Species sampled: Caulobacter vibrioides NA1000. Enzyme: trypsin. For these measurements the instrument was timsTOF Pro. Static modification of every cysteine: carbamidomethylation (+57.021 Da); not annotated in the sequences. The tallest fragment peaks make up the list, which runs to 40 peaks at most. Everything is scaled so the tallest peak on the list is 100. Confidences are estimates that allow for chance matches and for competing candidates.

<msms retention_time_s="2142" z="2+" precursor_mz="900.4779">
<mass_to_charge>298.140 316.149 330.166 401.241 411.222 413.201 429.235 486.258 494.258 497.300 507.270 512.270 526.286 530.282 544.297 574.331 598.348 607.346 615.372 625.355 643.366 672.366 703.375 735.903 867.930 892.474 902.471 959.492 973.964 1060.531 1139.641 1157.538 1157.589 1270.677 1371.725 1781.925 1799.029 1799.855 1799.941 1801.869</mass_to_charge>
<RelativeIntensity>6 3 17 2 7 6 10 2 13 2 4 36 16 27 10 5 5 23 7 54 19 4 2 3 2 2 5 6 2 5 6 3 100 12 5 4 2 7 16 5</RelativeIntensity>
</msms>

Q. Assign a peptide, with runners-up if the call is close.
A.
#1 TIDVTIPTGAQEGQTLR	0.99

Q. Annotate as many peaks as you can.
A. y5 (574.331), y6 +E (703.375), y8 +AQ (902.471), y9 +G (959.492), y10 +T (1060.531), y11 +P (1157.589), y12 +I (1270.677), y13 +T (1371.725), y14++ +V (735.903), b3 +TID (330.166), b4 +V (429.235), b5 +T (530.282), b6 +I (643.366), b4-H2O (411.222), b5-H2O (512.270), b6-H2O (625.355), a4 (401.241), a6 (615.372), internal-DVT-H2O (298.140), internal-DVT (316.149)

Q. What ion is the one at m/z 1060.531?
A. The ion y10 gives the peak at m/z 1060.531; it corresponds to the last 10 residues (TGAQEGQTLR), charge 1+.

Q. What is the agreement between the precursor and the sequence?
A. m/z calculated: 900.4785. Resulting error: -0.7 ppm.